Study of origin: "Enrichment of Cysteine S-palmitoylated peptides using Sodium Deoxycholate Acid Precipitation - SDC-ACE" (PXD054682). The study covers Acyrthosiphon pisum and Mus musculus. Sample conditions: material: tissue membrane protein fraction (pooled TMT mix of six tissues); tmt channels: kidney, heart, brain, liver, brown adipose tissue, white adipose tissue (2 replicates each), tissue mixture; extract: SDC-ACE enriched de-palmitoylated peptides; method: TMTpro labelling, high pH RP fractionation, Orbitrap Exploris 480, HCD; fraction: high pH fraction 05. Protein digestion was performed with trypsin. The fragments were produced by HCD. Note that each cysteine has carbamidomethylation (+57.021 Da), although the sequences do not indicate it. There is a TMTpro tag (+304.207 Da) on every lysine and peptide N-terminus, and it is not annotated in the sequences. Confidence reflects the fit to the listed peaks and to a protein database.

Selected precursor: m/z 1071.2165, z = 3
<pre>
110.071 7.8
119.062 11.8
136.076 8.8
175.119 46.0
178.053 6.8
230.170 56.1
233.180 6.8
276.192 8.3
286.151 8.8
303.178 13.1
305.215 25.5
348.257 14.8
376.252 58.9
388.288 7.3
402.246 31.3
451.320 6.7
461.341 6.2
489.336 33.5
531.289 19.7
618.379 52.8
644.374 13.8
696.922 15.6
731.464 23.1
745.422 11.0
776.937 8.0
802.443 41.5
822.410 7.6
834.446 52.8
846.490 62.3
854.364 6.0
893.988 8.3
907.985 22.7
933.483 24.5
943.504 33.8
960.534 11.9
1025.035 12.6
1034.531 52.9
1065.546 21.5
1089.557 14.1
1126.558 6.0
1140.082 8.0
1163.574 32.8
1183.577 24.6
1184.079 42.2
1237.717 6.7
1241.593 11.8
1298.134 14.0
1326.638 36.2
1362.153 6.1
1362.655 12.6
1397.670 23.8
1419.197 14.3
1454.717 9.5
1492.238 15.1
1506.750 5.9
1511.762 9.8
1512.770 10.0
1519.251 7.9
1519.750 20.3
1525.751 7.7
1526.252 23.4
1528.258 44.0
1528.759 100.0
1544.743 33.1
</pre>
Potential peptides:
* AIEIDNKCDFAYETMGTIEVQR	firm
Mods: only the fixed ones
Calculated monoisotopic mass: 3210.6186 Da
Mass error: +2.8 ppm
Matched intensity: 72%
Cleavages seen: 21 of 21
Observed mass: 3210.628 Da
Residues whose order the peaks leave open: none
Peak labels: {"136.076": "Imm-Y", "175.119": "y1", "286.151": "y2-NH3", "303.178": "y2", "305.215": "cleaved tag", "348.257": "a1", "376.252": "b1", "402.246": "y3", "461.341": "a2", "489.336": "b2", "531.289": "y4", "618.379": "b3", "644.374": "y5", "696.922": "b7 2+", "731.464": "b4", "745.422": "y6", "776.937": "b8 2+", "802.443": "y7", "822.410": "int(DNKC)", "834.446": "b9 2+", "846.490": "b5", "907.985": "b10 2+", "933.483": "y8", "943.504": "b11 2+", "960.534": "b6", "1025.035": "b12 2+", "1034.531": "y9", "1065.546": "precursor-NH3 3+", "1089.557": "b13 2+", "1126.558": "y16 2+", "1140.082": "b14 2+", "1163.574": "y10", "1183.577": "y17 2+", "1184.079": "y17 2+ isotope", "1326.638": "y11", "1362.153": "y20 2+", "1362.655": "y20 2+ isotope", "1397.670": "y12", "1519.251": "b21 2+", "1519.750": "b21 2+ isotope", "1544.743": "y13"}